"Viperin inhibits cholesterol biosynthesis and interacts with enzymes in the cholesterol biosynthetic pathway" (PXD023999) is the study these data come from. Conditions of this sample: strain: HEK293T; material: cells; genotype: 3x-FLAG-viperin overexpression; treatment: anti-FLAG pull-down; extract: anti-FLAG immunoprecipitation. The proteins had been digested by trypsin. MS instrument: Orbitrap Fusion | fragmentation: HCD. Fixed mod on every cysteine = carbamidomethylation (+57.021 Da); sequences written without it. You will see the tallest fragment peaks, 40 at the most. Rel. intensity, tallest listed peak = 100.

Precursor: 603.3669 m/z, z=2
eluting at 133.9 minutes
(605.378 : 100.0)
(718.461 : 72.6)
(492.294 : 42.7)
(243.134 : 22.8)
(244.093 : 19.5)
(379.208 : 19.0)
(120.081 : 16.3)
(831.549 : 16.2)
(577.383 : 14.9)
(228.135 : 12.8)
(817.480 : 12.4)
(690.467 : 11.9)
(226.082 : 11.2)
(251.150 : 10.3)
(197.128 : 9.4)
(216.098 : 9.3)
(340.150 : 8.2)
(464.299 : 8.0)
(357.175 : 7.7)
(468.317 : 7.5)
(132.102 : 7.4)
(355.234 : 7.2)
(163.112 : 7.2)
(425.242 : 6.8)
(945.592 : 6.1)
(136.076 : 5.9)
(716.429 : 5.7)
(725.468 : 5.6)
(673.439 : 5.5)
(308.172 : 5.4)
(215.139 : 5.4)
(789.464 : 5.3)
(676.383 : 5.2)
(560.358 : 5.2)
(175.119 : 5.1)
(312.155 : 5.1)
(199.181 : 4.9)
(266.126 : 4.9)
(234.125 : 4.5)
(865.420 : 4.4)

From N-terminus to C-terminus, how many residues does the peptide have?
Residue count: 11.

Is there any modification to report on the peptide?
No, none to report.

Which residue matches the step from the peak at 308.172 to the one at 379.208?
That is a gap of 71.036, so it matches alanine (A) (residue mass 71.037).

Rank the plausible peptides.
1. IHGALLILNEL, probability 99%

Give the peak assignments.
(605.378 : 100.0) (b6)
(718.461 : 72.6) (b7)
(492.294 : 42.7) (b5)
(243.134 : 22.8) (y2-18)
(244.093 : 19.5) (internal NE)
(379.208 : 19.0) (b4)
(120.081 : 16.3) (unassigned)
(831.549 : 16.2) (b8)
(577.383 : 14.9) (a6)
(228.135 : 12.8) (internal LN)
(817.480 : 12.4) (unassigned)
(690.467 : 11.9) (a7)
(226.082 : 11.2) (internal NE-18)
(251.150 : 10.3) (b2)
(197.128 : 9.4) (unassigned)
(216.098 : 9.3) (internal NE-28)
(340.150 : 8.2) (unassigned)
(464.299 : 8.0) (a5)
(357.175 : 7.7) (y3-18)
(468.317 : 7.5) (unassigned)
(132.102 : 7.4) (y1)
(355.234 : 7.2) (internal GALL)
(163.112 : 7.2) (unassigned)
(425.242 : 6.8) (unassigned)
(945.592 : 6.1) (b9)
(136.076 : 5.9) (unassigned)
(716.429 : 5.7) (unassigned)
(725.468 : 5.6) (unassigned)
(673.439 : 5.5) (unassigned)
(308.172 : 5.4) (b3)
(215.139 : 5.4) (unassigned)
(789.464 : 5.3) (unassigned)
(676.383 : 5.2) (unassigned)
(560.358 : 5.2) (unassigned)
(175.119 : 5.1) (unassigned)
(312.155 : 5.1) (unassigned)
(199.181 : 4.9) (unassigned)
(266.126 : 4.9) (internal HGA)
(234.125 : 4.5) (unassigned)
(865.420 : 4.4) (unassigned)